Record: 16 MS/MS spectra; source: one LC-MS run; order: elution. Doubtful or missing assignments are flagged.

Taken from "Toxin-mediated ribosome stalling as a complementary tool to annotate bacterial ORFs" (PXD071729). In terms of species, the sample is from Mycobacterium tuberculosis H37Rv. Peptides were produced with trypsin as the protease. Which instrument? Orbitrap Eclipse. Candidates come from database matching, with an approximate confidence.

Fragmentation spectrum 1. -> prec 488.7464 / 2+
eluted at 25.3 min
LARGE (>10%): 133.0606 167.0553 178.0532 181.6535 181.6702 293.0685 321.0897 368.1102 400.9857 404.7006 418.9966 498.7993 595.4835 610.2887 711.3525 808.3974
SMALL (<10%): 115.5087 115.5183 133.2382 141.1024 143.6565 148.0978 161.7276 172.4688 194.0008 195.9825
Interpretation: unidentified

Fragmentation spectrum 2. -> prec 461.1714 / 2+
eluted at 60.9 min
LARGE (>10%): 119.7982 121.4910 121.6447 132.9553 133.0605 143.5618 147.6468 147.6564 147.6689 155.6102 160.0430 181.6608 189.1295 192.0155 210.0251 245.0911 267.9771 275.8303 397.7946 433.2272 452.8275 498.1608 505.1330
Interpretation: unidentified

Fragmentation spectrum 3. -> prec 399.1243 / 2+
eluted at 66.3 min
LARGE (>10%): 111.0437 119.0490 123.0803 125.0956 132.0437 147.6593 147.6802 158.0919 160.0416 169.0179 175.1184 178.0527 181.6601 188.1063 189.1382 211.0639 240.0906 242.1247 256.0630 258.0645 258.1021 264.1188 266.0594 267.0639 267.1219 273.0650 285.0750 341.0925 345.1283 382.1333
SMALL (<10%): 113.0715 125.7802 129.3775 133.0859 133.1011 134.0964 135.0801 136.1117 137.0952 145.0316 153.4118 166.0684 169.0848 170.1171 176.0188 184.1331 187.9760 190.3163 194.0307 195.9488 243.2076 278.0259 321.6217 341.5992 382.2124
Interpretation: no confident match

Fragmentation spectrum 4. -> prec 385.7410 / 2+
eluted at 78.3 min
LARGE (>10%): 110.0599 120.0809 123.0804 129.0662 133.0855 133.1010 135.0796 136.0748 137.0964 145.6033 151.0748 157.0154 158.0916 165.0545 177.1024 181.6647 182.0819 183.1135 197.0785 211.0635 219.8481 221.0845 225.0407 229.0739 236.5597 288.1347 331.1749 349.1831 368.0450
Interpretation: none found

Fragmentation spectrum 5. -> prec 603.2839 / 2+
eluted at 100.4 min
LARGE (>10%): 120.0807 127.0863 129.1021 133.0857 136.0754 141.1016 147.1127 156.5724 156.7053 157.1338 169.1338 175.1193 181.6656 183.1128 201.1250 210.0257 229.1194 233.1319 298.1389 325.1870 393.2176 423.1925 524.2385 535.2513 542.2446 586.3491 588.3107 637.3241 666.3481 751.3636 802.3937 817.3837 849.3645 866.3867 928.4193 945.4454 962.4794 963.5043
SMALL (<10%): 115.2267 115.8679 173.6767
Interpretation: unknown

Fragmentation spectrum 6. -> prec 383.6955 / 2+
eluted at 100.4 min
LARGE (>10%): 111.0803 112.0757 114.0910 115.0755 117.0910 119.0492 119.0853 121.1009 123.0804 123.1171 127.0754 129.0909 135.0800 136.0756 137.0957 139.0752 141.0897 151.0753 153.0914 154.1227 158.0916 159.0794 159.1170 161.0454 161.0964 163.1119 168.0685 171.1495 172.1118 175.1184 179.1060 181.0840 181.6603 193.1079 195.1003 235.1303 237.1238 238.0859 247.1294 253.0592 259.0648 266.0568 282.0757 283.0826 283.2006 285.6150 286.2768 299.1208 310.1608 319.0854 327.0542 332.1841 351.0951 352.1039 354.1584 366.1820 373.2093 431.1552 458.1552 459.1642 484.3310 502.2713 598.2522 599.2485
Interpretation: no confident match

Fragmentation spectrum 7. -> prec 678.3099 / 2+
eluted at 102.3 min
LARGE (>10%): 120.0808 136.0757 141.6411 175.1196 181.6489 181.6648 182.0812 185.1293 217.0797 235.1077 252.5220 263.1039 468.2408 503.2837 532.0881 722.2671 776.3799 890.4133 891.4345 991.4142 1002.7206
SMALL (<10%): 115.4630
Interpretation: unidentified

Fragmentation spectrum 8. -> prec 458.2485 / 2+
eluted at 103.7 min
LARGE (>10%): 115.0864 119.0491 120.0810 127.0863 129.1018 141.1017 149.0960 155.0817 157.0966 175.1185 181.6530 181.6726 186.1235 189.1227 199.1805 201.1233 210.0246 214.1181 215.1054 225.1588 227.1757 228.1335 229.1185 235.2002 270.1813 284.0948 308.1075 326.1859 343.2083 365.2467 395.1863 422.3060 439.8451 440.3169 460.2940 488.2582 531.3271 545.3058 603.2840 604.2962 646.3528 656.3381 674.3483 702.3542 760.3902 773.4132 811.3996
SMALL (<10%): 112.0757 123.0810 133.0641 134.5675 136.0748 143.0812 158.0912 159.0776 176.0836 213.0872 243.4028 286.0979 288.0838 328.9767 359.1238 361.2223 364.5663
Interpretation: AAVETTPAR, 85%
Modifications: none
Molecular formula: C38H66N12O14
Bond coverage: 5 of 8
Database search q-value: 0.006
Residues whose order the peaks leave open: P7-A8
Assignments:
mz,ion
115.0864,a2
143.0812,b2
158.0912,y1-17
175.1185,y1
214.1181,y4-17^2
343.2083,y3
545.3058,y5
656.3381,y6-18
674.3483,y6
773.4132,y7

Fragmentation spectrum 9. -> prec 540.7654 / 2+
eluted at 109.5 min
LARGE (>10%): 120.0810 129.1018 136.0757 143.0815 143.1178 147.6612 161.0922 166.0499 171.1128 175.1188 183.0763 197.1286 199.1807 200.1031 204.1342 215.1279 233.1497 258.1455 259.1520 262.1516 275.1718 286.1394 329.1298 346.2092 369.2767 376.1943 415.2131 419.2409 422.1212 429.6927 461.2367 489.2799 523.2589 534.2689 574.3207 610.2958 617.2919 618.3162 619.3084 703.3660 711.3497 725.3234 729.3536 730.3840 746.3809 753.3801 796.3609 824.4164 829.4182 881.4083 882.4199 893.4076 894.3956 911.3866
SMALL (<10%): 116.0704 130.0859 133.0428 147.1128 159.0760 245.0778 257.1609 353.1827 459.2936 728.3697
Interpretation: not identified

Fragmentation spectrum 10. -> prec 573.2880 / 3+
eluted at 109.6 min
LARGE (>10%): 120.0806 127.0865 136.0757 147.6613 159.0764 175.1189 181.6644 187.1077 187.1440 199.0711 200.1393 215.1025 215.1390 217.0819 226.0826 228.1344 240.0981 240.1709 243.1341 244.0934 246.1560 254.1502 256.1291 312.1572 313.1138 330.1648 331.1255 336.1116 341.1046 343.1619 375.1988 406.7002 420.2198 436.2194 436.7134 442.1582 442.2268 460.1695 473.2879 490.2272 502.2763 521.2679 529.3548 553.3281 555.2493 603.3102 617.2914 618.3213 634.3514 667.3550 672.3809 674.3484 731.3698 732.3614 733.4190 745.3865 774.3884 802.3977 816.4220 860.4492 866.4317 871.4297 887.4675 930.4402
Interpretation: not identified
A peptide near this m/z would explain some peaks: QAVTAAGSGC[Carbamidomethyl]AAAIDAER (3+, m/z 573.61): y1 175.1189, y3 375.1988, y4 490.2272, y5 603.3102, y6 674.3484, y7 745.3865, y8 816.4220

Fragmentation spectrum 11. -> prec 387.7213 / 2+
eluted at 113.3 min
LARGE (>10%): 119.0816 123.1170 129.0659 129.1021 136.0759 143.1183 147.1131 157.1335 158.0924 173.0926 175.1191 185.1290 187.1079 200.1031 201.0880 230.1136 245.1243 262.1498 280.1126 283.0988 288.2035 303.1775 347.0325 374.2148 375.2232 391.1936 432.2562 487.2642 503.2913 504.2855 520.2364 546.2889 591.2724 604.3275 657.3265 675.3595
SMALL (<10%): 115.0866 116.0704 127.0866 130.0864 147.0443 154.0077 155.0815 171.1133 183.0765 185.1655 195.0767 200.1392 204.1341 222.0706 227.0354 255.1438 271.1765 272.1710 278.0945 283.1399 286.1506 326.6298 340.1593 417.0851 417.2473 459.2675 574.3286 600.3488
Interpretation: VATQLDK, 80%
Assignments:
mz,ion
129.1021,y1-18
130.0864,y1-17
143.1183,a2
147.1131,y1
171.1133,b2
375.2232,y3
503.2913,y4
604.3275,y5
675.3595,y6

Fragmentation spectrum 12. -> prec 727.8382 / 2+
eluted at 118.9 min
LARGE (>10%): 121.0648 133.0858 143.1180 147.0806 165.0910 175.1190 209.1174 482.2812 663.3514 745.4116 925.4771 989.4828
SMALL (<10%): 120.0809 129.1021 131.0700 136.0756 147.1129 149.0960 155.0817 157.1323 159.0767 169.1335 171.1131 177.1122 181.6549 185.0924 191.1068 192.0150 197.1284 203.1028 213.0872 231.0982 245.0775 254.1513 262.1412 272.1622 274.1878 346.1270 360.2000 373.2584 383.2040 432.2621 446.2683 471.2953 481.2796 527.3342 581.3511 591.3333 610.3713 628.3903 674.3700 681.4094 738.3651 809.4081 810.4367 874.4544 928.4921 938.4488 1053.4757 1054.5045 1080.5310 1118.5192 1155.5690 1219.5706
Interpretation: no confident match
A peptide near this m/z would explain some peaks: GLTEDEAM[Oxidation]AM[Oxidation]VVR (2+, m/z 727.34): b2 171.1131, y1 175.1190, b3 272.1622, y2 274.1878, y3 373.2584, y6 738.3651, y8 938.4488, y9 1053.4757

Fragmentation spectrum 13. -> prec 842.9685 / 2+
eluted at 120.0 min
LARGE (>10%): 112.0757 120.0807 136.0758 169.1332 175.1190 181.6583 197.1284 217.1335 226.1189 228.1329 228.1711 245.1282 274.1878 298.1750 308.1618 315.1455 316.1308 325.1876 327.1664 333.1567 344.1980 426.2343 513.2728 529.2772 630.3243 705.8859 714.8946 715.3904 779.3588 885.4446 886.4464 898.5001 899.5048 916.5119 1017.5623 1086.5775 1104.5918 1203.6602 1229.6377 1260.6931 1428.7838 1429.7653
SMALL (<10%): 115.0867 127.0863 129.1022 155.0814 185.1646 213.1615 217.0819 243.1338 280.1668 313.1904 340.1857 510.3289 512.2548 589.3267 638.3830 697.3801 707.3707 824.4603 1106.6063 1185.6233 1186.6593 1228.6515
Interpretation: LVTPVQWAMRQTVR, 60%
Assignments:
mz,ion
175.1190,y1
185.1646,a2
213.1615,b2
274.1878,y2
510.3289,b5
638.3830,b6
697.3801,b12-18^2
824.4603,b7

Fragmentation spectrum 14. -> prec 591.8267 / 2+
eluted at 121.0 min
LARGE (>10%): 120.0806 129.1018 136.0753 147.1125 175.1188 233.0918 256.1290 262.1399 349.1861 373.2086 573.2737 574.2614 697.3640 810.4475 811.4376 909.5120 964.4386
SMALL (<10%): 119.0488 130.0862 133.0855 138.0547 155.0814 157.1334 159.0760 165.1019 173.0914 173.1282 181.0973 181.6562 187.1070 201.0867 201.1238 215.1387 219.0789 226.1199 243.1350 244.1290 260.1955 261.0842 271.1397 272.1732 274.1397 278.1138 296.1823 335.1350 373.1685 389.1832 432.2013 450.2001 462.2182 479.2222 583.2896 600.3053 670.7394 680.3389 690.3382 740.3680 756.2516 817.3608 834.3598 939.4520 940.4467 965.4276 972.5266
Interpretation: SSVVLPPEQAR, 90%
Modifications: none
Molecular formula: C51H87N15O17
Bond coverage: 5 of 10
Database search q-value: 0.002
Residues whose order the peaks leave open: S1-V3, P7-A10
Assignments:
mz,ion
175.1188,y1
256.1290,b3-18
274.1397,b3
349.1861,y6^2
373.2086,b4
583.2896,y5-17
600.3053,y5
680.3389,y6-17
697.3640,y6
810.4475,y7
909.5120,y8

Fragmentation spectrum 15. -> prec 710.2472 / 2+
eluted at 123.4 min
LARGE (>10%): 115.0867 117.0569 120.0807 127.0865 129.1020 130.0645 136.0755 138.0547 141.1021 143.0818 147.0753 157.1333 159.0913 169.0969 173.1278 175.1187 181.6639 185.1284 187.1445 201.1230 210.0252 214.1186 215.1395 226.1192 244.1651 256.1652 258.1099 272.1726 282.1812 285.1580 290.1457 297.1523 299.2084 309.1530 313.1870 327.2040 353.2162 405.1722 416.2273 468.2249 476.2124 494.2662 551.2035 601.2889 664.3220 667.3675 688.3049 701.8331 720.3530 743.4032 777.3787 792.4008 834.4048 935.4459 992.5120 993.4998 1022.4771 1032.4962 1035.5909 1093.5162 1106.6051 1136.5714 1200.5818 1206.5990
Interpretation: unknown

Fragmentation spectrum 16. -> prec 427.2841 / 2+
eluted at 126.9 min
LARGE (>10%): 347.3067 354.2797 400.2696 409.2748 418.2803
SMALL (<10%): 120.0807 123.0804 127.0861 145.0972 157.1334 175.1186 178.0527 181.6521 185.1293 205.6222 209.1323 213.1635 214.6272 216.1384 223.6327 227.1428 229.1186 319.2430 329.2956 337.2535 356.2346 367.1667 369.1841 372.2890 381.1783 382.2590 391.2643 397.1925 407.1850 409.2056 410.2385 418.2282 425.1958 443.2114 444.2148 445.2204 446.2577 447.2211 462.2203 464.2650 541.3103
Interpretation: unidentified